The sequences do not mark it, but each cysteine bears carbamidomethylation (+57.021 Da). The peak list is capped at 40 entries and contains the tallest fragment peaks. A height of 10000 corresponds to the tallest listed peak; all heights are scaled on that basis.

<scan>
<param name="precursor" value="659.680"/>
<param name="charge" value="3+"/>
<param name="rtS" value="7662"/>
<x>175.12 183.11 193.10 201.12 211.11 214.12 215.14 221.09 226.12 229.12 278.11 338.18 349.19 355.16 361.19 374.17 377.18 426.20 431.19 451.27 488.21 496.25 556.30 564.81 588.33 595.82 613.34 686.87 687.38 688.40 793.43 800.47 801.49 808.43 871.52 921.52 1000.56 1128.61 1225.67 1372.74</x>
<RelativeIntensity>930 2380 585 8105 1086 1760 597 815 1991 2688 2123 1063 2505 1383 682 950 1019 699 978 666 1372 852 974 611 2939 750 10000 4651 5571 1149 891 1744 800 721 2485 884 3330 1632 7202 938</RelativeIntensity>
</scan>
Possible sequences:
1. EVYGGVFPQEALVHIYR	99%
Modifications: none
Bonds covered: 12 of 16
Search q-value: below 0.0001
From protein: Bifunctional chorismate mutase/prephenate dehydratase (pheA, O67085)
Residues: 62-78
Residues whose order the peaks leave open: E1-V2, G4-V6, L12-V13
What each peak is:
175.12 → y1
193.10 → int. YG-28
201.12 → a2
211.11 → b2-18
214.12 → int. GGV
221.09 → int. YG
226.12 → int. PQ
229.12 → b2
278.11 → int. YGG
338.18 → y2
355.16 → int. PQE
361.19 → int. GGVF
374.17 → b3-18
377.18 → int. VYGG
426.20 → int. PQEA
431.19 → b4-18
451.27 → y3
488.21 → b5-18
556.30 → y9-17^2+
564.81 → y9^2+
588.33 → y4
613.34 → y10^2+
686.87 → y11^2+
687.38 → y11^2+ isotope
793.43 → y14^2+
800.47 → y6
871.52 → y7
1000.56 → y8
1128.61 → y9
1225.67 → y10
1372.74 → y11

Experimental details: Biological source: Aquifex aeolicus. Experimental condition: strain: VF5; material: cells; medium: SME mineral medium with H2/CO2 and thiosulfate; time: late exponential phase; extract: soluble fraction. Protease for the digest: trypsin. For these measurements the instrument was Q Exactive and fragmentation was done by HCD.